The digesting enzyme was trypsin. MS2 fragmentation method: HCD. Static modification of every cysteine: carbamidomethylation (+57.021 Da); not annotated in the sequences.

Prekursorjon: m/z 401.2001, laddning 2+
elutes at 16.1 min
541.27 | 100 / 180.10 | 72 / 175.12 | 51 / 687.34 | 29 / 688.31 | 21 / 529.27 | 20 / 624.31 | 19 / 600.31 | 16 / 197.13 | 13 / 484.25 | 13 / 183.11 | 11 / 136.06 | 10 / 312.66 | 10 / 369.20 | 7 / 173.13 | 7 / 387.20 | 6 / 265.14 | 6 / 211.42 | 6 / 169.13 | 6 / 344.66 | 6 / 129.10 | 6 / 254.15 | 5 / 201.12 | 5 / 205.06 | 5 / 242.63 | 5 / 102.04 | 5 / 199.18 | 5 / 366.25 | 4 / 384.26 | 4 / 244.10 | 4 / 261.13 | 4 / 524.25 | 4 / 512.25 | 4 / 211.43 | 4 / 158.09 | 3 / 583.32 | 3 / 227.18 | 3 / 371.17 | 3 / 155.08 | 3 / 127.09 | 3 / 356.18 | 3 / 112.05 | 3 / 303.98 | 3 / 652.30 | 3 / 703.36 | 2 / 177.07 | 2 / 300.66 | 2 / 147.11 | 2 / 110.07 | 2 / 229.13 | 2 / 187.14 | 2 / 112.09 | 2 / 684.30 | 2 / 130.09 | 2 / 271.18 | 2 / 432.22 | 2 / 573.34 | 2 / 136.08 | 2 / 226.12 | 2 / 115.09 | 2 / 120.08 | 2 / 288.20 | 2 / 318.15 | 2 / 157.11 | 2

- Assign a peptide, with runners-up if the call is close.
  IM(+15.99)GPPDR
Est. probability: 99%

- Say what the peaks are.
  112.09 (imm R-NH3), 157.11 (y1-H2O), 158.09 (y1-NH3), 175.12 (y1), 197.13 (b2-CH4SO), 242.63 (y4++), 254.15 (b3-CH4SO), 261.13 (b2), 312.66 (y6-CH4SO++), 318.15 (b3), 344.66 (y6++), 369.20 (precursor-CH4SO++), 387.20 (y3), 484.25 (y4), 524.25 (y5-NH3), 541.27 (y5), 624.31 (y6-CH4SO), 688.31 (y6)

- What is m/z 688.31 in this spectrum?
  m/z 688.31, ion y6, the last 6 residues (MGPPDR), charge 1+.